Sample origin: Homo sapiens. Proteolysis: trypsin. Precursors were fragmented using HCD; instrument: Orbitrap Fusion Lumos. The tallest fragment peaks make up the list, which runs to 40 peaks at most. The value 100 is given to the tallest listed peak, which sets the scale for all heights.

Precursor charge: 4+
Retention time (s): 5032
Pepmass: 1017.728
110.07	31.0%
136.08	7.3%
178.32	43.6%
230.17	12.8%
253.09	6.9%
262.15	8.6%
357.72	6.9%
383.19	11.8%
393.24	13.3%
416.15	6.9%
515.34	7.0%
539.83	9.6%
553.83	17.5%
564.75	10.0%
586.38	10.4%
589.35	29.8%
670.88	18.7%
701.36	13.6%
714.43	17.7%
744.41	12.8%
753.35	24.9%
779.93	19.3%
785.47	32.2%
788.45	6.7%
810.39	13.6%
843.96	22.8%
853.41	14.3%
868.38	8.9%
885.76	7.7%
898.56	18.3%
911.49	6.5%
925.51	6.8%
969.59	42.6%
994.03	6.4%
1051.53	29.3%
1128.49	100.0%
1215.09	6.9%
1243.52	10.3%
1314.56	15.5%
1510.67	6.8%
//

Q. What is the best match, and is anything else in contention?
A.
- [+229.1629]-ITAAQALAHAYFAQYHDPDDEPVADPYDQSFESR, probability 99%

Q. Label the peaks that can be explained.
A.
y2 +SR: 262.15
y6: 753.35
y7 +D: 868.38
y9 +PY: 1128.49
y9++: 564.75
y10 +D: 1243.52
y11 +A: 1314.56
y13 +PV: 1510.67
b3 +[+229.1629]-ITA: 515.34
b4 +A: 586.38
b5 +Q: 714.43
b6 +A: 785.47
b7 +L: 898.56
b8 +A: 969.59
b9++ +H: 553.83
b10++ +A: 589.35
b11++ +Y: 670.88
b12++ +F: 744.41
b13++ +A: 779.93
b14++ +Q: 843.96
b16++ +YH: 994.03
b17++ +D: 1051.53
b17+++: 701.36
b20++ +PDD: 1215.09
b20+++: 810.39
b21+++ +E: 853.41
b22+++ +P: 885.76
int HD: 253.09
int PVAD: 383.19
int YHD: 416.15
imm H: 110.07
imm Y: 136.08
intact tag: 230.17

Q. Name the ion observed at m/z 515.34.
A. The m/z 515.34 peak is b3, meaning the first 3 residues (ITA), charge 1+.

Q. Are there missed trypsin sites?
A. No missed cleavages.

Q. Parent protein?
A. Mitogen-activated protein kinase 14 (MAPK14, Q16539), residues 297 to 330.

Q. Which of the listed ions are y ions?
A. y2, y6, y7, y9, y10, y11 and y13.